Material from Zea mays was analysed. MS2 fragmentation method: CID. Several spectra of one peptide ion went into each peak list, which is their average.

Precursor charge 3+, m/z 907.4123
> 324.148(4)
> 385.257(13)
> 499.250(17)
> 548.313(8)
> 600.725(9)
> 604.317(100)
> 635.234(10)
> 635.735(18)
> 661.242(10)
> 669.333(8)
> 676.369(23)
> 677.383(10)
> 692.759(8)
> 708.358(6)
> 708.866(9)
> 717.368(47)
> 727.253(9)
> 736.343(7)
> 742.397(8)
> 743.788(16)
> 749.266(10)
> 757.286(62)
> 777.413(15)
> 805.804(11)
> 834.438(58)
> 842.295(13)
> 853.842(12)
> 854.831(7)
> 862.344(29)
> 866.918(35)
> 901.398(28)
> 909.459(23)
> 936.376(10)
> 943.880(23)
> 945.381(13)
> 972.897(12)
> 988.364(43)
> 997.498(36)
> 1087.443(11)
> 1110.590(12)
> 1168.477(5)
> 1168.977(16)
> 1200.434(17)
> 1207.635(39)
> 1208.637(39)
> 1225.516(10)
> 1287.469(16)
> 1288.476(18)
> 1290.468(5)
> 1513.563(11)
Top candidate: N(+0.98)DNSHGTNFPDSPEPIYGTQYLPR (uncertain, 50%); or NDN(+0.98)SHGTNFPDSPEPIYGTQYLPR (uncertain, 45%); or NDNSHGTN(+0.98)FPDSPEPIYGTQYLPR (outside chance, 5%)
These differ only in where the modification sits.
Taxon: Zea mays
Assignments for the first candidate: y(3) at 385.257; y(4) at 548.313; y(5) at 676.369; y(6) at 777.413; y(7) at 834.438; y(8) at 997.498; y(8)++ at 499.250; y(9) at 1110.590; y(10) at 1207.635; y(10)++ at 604.317; y(12)++ at 717.368; y(15)++ at 866.918; b(7) at 727.253; b(9) at 988.364; b(11) at 1200.434; b(11)++ at 600.725; b(12) at 1287.469; b(13)++ at 692.759; b(14) at 1513.563; b(14)++ at 757.286; b(15)++ at 805.804; b(16)++ at 862.344; b(17)++ at 943.880; b(21)++ at 1168.477; y(12)-H2O++ at 708.358; b(12)-H2O++ at 635.234; b(12)-NH3++ at 635.735; b(16)-NH3++ at 853.842; p-H2O+++ at 901.398; internal PEP at 324.148; y(5) isotope at 677.383; y(12)-H2O++ isotope at 708.866; y(10) isotope at 1208.637; b(12) isotope at 1288.476